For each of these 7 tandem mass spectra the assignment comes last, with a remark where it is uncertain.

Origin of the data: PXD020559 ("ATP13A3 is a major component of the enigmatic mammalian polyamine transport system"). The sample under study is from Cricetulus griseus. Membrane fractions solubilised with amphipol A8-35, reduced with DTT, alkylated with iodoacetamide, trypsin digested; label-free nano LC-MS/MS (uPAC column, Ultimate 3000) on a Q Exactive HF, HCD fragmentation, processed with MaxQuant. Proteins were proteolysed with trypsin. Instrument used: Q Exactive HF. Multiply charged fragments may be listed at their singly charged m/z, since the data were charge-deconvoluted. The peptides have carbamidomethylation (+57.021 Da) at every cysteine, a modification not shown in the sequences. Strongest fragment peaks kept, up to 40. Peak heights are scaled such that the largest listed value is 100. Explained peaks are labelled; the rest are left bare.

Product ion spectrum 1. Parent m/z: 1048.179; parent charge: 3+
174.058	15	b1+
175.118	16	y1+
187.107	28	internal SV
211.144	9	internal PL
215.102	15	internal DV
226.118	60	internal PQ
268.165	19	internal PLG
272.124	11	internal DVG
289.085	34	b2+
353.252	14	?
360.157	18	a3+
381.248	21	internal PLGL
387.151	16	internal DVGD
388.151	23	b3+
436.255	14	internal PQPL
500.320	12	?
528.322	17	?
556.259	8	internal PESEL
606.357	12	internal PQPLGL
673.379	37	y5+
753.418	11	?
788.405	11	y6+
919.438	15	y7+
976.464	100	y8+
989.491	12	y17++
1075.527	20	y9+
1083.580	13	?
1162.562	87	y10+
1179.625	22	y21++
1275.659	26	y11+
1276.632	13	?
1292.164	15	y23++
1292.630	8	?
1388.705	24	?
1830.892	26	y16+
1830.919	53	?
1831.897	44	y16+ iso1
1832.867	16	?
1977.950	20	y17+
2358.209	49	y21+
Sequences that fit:
- (ac)-MDVGDPQPLGLFPESELISVGMDTFIHR, secure, 99%
Modifications: acetylation on the N-terminus; Share of listed intensity explained: 82%

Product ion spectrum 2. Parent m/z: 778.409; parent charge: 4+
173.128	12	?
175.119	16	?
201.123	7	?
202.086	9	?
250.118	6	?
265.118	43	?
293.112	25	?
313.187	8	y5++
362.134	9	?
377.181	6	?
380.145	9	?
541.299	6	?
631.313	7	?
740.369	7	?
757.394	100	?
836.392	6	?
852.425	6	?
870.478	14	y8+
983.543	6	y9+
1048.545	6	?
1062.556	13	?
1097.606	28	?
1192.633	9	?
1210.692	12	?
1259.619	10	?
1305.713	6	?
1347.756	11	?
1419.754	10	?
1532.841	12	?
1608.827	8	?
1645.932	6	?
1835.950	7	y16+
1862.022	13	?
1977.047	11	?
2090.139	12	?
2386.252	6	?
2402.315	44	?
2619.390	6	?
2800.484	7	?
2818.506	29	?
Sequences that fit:
- VADKYLSGLVDNSLEHRETIGTSLDIHK, uncertain, 60%

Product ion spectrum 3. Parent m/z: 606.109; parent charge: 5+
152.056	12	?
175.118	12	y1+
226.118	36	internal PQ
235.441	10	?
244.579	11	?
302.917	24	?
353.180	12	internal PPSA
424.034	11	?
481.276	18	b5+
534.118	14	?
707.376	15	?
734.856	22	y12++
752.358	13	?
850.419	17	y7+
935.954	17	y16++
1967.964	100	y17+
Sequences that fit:
- KPPSAPQQPQPPAPHPQQQHPQNQAHR, uncertain, 60%

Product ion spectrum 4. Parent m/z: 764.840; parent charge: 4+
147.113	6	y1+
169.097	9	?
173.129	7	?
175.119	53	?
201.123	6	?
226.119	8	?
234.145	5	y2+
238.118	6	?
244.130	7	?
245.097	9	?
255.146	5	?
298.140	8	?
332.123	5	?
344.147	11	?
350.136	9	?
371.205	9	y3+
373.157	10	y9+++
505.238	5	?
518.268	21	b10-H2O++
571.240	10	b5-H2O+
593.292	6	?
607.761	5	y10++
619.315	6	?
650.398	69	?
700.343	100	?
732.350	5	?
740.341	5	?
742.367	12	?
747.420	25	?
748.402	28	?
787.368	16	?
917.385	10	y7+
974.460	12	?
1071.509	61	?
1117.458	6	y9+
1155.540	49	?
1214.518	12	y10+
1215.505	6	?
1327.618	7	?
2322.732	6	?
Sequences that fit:
- EDDKTPAKAPSQEGTAESPAECQEEHSK, uncertain, 60%

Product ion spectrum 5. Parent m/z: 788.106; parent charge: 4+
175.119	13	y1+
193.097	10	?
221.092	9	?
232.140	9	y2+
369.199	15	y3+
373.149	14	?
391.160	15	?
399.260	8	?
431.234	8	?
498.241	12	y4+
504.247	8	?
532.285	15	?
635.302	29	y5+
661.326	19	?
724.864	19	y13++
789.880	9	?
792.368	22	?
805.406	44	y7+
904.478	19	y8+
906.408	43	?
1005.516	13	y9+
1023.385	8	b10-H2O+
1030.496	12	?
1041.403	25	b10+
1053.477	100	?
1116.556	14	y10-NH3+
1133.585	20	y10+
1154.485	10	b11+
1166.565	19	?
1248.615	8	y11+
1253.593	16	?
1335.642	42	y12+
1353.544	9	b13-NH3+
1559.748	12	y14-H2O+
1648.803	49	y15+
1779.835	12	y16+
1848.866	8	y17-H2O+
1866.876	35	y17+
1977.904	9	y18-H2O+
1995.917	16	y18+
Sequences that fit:
- GVNEHMGDSNLESMAELSDQTVGIHEHGR, secure, 99%
Modifications: none; Share of listed intensity explained: 58%

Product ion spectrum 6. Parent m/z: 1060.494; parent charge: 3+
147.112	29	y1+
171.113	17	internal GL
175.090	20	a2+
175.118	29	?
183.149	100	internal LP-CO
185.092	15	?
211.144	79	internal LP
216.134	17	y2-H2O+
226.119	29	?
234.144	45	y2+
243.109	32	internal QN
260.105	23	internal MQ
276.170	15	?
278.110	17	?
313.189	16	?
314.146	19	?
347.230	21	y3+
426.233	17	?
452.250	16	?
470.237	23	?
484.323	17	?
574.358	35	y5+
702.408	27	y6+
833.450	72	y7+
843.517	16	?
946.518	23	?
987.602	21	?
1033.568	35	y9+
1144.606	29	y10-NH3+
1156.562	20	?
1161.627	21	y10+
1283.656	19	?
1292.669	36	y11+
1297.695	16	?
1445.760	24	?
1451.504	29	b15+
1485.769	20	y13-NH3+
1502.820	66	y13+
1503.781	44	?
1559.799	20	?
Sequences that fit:
- AMEGLGM(ox)DDGDGDGNILPIMQSIMQNLLSK, uncertain, 45%
- AM(ox)EGLGMDDGDGDGNILPIMQSIMQNLLSK, uncertain, 45%
These differ only in where the modification sits.

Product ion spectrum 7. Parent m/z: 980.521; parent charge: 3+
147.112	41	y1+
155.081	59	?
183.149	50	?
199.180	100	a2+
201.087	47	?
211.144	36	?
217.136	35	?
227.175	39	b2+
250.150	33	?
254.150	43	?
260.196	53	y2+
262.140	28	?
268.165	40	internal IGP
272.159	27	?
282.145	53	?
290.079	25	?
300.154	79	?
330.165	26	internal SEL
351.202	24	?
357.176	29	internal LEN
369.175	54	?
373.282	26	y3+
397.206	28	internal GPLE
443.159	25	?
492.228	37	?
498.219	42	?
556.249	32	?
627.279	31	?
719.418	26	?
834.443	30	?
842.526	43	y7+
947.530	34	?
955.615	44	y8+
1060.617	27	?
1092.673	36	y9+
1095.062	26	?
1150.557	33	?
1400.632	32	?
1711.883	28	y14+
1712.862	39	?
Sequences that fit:
- IIGPLEESELFNQDDFHLLENIILK, probable, 90%
Modifications: none; Share of listed intensity explained: 35%